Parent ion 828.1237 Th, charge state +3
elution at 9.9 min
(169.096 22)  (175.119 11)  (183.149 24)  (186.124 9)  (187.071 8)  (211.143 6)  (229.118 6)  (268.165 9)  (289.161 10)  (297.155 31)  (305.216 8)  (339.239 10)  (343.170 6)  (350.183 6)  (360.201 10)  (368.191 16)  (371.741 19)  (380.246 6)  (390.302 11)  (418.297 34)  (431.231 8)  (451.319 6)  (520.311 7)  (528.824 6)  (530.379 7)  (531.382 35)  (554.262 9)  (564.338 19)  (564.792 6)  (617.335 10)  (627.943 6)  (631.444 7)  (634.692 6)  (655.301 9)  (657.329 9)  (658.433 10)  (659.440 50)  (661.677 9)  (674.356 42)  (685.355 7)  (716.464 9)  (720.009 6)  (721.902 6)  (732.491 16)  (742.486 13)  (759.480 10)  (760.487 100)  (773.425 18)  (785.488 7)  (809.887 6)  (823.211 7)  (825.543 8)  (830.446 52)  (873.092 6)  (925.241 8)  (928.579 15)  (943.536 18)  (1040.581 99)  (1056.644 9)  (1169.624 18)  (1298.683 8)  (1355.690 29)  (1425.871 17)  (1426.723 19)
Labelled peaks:
175.12 → y1 +R
289.16 → y3 +GG
360.20 → y4 +A
431.23 → y5 +A
617.34 → y7 +SV
674.36 → y8 +G
773.43 → y9 +V
830.45 → y10 +G
943.54 → y11 +L
1040.58 → y12 +P
1169.62 → y13 +E
1355.69 → y15 +GE
1426.72 → y16 +A
418.30 → b1 +[TMTpro]-L
531.38 → b2 +L
659.44 → b3 +Q
760.49 → b4 +T
928.58 → b6 +PA
1056.64 → b7 +Q
343.17 → y4-17
657.33 → y8-17
390.30 → a1
631.44 → a3
732.49 → a4
169.10 → internal PA
183.15 → internal PL-28
187.07 → internal GE
211.14 → internal PL
268.17 → internal PLG
297.16 → internal PAQ
368.19 → internal PAQA
305.22 → whole tag
Proposed peptide: [TMTpro]-LLQTPAQAGEEPLGVGSVAAGGR
Match confidence: near certain, 99%
Could also be: none close
Formula: C101[13C]7H181N29[15N]2O35; Monoisotopic mass: 2481.3512 Da; Explained intensity: 74%; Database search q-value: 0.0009; Source protein: Histidine--tRNA ligase, cytoplasmic (HARS1, P12081); Residues: 340-362; Protein's organism: Homo sapiens; Cleavage: one end was not made by the enzyme

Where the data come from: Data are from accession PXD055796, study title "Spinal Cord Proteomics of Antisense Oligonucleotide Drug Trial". Origin (species): Homo sapiens. Sample details: run type: fraction series; material: spinal cord tissue; extract: high-pH reversed-phase peptide fraction; fraction: 87. Enzymatic digestion was performed using trypsin. The spectra come from Orbitrap Astral, and fragmentation was by HCD.